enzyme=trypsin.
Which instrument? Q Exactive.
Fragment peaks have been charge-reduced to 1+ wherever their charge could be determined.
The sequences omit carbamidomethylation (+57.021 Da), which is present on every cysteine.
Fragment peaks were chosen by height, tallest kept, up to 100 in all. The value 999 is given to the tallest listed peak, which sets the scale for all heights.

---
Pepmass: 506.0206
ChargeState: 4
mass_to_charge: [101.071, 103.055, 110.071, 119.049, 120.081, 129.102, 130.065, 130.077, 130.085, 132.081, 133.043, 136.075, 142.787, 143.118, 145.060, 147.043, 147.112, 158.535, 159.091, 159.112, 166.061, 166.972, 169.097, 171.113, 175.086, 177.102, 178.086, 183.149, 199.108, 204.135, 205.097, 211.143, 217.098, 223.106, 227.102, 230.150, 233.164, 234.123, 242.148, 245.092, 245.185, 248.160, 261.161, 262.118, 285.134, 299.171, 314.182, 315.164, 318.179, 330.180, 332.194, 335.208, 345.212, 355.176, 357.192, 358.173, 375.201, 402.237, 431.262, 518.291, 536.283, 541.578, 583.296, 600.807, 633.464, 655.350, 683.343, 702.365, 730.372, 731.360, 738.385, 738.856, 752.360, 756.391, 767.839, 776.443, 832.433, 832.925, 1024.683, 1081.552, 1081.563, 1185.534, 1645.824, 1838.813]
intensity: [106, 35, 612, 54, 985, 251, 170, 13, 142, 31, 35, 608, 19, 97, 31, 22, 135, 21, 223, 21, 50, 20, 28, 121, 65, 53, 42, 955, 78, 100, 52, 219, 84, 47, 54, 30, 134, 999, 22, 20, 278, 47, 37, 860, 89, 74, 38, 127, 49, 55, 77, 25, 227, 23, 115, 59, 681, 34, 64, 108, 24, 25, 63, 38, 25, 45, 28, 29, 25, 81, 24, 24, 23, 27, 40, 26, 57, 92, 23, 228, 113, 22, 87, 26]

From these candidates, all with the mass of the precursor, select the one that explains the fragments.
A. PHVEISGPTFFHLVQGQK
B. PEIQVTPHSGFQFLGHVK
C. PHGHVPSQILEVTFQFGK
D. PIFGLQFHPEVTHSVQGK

Answer: D (PIFGLQFHPEVTHSVQGK). The b and y ions that match come to 2 for A, 2 for B, 3 for C and 12 for D.

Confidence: confident
Interpreted peaks: 120.08 imm. F, 183.15 a2, 110.07 imm. H, 129.10 y1-H2O, 211.14 b2, 130.09 y1-NH3, 147.11 y1, 315.16 y3-NH3, 1081.56 y10, 518.29 y5, 101.07 imm. Q, 204.14 y2, 1645.82 y15-H2O, 332.19 y3, 299.17 internal GLQ, 431.26 y4, 832.43 y15 2+, 318.18 internal IFG, 655.35 y6, 314.18 y3-H2O, 600.81 y11-H2O 2+, 683.34 y12 2+, 756.39 y7, 738.39 y7-H2O, 738.86 y13-NH3 2+, 536.28 y14 3+